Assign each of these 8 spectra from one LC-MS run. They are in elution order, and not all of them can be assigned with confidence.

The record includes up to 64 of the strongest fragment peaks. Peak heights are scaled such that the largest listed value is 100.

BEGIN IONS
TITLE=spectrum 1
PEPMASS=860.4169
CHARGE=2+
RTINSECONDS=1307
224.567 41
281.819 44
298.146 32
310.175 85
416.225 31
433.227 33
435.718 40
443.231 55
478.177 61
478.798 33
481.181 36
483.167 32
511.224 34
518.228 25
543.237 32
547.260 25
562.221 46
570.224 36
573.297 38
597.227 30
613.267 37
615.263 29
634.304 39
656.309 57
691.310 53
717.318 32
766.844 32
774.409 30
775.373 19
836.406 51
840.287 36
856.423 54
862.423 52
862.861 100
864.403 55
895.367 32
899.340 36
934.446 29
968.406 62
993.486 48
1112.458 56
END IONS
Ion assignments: 310.175 [y2 +YK] | 656.309 [y5 +MSQ] | 856.423 [y7 +SI] | 993.486 [y8 +H] | 443.231 [b4] | 864.403 [b7 +FHH]
Top hit: NKAEFHHSIMSQYK
ID confidence: 0.90
Matched intensity: 20% | Organism: Homo sapiens

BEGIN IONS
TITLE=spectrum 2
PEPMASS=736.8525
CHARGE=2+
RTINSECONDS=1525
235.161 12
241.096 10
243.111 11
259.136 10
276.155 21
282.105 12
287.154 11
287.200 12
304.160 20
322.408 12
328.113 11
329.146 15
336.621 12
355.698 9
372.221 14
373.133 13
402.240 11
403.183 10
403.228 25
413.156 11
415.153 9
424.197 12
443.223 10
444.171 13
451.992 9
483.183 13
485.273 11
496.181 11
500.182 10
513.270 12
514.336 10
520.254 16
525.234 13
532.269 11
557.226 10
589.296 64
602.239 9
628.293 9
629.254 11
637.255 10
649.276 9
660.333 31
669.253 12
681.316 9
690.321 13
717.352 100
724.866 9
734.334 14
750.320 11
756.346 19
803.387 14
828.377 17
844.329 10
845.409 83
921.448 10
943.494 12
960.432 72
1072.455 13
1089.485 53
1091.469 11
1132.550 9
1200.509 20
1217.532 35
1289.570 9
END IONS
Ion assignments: 304.160 [y2 +ER] | 403.228 [y3 +V] | 589.296 [y5 +EG] | 717.352 [y6 +Q] | 1132.550 [y11] | 756.346 [b8] | 443.223 [y4-NH3]
Top hit: ENPATSGVQEGVER
ID confidence: 0.90
Matched intensity: 22% | Organism: Arabidopsis thaliana

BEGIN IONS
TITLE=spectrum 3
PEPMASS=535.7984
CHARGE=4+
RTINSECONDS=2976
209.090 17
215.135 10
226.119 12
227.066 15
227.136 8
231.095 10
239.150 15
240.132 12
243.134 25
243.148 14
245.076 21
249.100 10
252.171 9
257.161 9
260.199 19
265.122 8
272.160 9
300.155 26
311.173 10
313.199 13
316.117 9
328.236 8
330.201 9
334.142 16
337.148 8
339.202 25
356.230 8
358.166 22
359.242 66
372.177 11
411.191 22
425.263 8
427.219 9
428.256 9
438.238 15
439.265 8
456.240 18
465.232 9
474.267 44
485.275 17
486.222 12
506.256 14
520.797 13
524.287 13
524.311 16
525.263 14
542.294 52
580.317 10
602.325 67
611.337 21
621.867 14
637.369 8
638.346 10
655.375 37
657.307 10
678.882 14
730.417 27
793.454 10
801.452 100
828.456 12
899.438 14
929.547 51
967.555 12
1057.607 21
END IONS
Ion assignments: 359.242 [y3 +LAR] | 474.267 [y4 +D] | 602.325 [y5 +Q] | 730.417 [y6 +K] | 801.452 [y7 +A] | 929.547 [y8 +K] | 1057.607 [y9 +Q] | 678.882 [y12 2+ +DAL] | 828.456 [y15 2+ +GLE] | 243.148 [b2 +NK] | 356.230 [b3 +L] | 485.275 [b4 +E] | 542.294 [b5 +G] | 655.375 [b6 +L] | 899.438 [b8 +ED] | 520.797 [y9-NH3 2+] | 226.119 [b2-NH3] | 339.202 [b3-NH3] | 524.287 [b5-H2O] | 525.263 [b5-NH3] | 637.369 [b6-H2O] | 638.346 [b6-NH3] | 328.236 [a3] | 227.066 [int ED-H2O] | 243.134 [int LE] | 245.076 [int ED] | 257.161 [int QK] | 300.155 [int LEG]
Top hit: NKLEGLEDALQKAKQDLAR
ID confidence: 0.99
Matched intensity: 63%

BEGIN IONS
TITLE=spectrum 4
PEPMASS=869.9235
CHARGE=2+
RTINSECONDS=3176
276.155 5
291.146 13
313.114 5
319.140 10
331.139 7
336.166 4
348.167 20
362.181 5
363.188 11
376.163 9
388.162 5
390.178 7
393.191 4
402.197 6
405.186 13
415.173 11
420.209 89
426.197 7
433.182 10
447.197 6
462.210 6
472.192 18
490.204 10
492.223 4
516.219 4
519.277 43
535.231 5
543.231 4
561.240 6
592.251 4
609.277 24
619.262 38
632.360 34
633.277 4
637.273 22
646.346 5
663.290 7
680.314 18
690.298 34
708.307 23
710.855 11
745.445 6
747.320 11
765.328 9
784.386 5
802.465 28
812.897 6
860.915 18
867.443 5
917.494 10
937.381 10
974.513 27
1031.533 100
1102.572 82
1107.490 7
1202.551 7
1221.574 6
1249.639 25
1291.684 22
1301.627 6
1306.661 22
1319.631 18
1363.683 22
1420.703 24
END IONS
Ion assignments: no ion series assigned
Top hit: no confident match

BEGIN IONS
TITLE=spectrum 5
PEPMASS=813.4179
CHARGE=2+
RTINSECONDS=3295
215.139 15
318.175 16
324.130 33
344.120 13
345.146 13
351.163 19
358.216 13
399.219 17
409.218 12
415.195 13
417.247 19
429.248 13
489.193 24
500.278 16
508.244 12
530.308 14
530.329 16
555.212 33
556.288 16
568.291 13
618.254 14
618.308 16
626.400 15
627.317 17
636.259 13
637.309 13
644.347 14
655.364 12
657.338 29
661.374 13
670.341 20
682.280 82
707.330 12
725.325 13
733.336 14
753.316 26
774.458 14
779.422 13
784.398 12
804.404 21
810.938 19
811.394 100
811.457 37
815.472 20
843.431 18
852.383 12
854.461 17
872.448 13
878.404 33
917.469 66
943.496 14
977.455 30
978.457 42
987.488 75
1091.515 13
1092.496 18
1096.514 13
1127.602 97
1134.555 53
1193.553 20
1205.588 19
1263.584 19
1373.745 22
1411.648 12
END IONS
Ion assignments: 318.175 [y3 +GNK] | 417.247 [y4 +V] | 530.329 [y5 +L] | 661.374 [y6 +M] | 774.458 [y7 +I] | 1373.745 [y13] | 753.316 [b7] | 852.383 [b8 +V] | 1096.514 [b10 +IM] | 644.347 [y6-NH3] | 725.325 [a7] | 804.404 [precursor-H2O 2+]
Top hit: DHTDANVVIMLVGNK
ID confidence: 0.90
Matched intensity: 13% | Organism: Arabidopsis thaliana
Probably co-isolated: GSSGEAFGSSVTFSFR, 2+, precursor 811.88. Ions: 409.218 [y3] | 489.193 [b6] | 556.288 [y4] | 636.259 [b7] | 657.338 [y5] | 843.431 [y7] | 987.488 [y9] | 1134.555 [y10] | 1205.588 [y11]

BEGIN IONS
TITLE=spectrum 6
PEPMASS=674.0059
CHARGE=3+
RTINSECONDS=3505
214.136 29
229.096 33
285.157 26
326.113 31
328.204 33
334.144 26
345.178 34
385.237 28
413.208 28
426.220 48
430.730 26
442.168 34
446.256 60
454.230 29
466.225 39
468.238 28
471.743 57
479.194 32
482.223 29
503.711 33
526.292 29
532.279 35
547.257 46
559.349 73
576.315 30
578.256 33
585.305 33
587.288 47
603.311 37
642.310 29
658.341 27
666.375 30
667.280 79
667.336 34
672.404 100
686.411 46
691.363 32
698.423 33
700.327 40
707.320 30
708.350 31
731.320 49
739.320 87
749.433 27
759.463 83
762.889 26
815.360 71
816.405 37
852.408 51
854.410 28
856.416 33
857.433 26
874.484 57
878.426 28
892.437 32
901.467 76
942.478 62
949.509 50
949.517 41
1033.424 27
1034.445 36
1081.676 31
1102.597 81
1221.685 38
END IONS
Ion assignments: no ion series assigned
Top hit: unidentified

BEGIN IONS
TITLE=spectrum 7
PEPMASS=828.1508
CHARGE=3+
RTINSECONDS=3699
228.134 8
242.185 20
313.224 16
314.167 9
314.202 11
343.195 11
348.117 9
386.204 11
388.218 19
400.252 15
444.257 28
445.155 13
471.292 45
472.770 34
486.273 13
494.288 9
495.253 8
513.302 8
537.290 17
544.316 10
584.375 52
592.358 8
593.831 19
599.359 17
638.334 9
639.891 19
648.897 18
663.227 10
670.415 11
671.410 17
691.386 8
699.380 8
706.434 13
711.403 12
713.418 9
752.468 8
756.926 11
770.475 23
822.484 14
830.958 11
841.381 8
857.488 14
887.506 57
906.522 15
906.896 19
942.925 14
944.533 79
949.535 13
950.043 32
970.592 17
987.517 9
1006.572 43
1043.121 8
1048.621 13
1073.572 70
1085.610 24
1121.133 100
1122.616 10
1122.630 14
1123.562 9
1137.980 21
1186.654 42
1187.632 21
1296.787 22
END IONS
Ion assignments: 388.218 [y4] | 544.316 [y5 +R] | 691.386 [y6 +F] | 887.506 [y8 +PV] | 444.257 [y8 2+] | 944.533 [y9 +G] | 472.770 [y9 2+] | 1073.572 [y10 +E] | 537.290 [y10 2+] | 1186.654 [y11 +I] | 593.831 [y11 2+] | 756.926 [y14 2+ +LNV] | 906.522 [y17 2+ +VTV] | 950.043 [y18 2+ +S] | 1006.572 [y19 2+ +I] | 1085.610 [y21 2+ +SA] | 1121.133 [y22 2+ +A] | 242.185 [b2 +LK] | 313.224 [b3 +A] | 400.252 [b4 +S] | 471.292 [b5 +A] | 584.375 [b6 +I] | 671.410 [b7 +S] | 770.475 [b8 +V] | 970.592 [b10 +TV] | 599.359 [b12 2+ +LN] | 1296.787 [b13 +V] | 648.897 [b13 2+] | 752.468 [b8-H2O] | 639.891 [b13-H2O 2+] | 228.134 [int LN] | 343.195 [int ASAI]
Top hit: LKASAISVTVLNVIEGPVFRPGSK
ID confidence: 0.99
Matched intensity: 71% | Organism: Homo sapiens

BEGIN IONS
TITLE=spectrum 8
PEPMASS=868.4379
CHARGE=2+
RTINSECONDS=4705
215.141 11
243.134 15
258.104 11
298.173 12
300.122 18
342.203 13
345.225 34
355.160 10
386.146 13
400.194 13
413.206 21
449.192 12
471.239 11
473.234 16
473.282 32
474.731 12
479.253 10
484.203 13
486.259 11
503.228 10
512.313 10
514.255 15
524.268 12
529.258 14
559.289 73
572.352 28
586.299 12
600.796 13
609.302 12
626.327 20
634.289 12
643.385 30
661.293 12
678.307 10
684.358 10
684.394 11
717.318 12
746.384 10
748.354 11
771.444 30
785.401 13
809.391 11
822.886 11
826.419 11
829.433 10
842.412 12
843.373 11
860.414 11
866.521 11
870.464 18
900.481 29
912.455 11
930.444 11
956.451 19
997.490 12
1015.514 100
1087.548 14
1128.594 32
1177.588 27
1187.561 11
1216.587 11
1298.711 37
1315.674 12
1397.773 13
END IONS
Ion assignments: no ion series assigned
Top hit: unassigned

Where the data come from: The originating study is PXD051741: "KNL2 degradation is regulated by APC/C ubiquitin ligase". This sample is of Arabidopsis thaliana origin. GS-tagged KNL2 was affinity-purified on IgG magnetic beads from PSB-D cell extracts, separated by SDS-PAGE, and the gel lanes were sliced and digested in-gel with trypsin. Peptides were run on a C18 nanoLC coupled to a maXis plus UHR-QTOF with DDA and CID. Peptides were generated by digestion with trypsin. Analysis was carried out on maXis.